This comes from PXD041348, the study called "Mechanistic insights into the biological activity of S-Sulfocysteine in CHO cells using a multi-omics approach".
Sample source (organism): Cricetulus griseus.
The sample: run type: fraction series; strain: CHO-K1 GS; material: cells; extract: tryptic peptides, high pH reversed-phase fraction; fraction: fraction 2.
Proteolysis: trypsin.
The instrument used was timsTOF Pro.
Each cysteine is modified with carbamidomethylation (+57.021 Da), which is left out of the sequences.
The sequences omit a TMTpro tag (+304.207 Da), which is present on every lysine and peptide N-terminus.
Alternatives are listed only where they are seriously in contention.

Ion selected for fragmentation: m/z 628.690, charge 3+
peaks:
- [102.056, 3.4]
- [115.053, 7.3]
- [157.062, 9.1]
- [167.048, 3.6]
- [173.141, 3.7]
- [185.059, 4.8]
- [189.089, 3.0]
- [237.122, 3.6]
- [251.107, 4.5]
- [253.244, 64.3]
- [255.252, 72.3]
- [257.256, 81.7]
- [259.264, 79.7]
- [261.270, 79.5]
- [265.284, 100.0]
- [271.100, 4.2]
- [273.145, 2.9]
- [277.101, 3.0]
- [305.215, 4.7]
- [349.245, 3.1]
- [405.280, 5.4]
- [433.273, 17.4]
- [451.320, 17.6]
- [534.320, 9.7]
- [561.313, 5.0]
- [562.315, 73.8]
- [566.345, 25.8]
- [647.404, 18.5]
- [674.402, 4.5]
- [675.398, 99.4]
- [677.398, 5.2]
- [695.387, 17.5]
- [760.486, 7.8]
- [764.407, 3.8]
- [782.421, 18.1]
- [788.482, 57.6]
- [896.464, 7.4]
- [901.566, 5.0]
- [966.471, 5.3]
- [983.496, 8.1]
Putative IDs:
#1 QELILSNSEDK, 99%
Mods: only the fixed ones
Formula: C69[13C]14H140N16[15N]4O28
Bonds covered: 10 of 10
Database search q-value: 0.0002
Source protein: Coatomer subunit alpha (Copa, G3H7Y0)
Residues: 261-271
Precursor neutral mass: 1883.048 Da
Order not fixed by the main ion series: none
Peak identities: 102.056 -> E immonium; 305.215 -> intact tag; 405.280 -> a1; 433.273 -> b1; 451.320 -> y1; 534.320 -> a2; 562.315 -> b2; 566.345 -> y2; 647.404 -> a3; 675.398 -> b3; 695.387 -> y3; 760.486 -> a4; 764.407 -> y4-H2O; 782.421 -> y4; 788.482 -> b4; 896.464 -> y5; 901.566 -> b5; 966.471 -> y6-NH3; 983.496 -> y6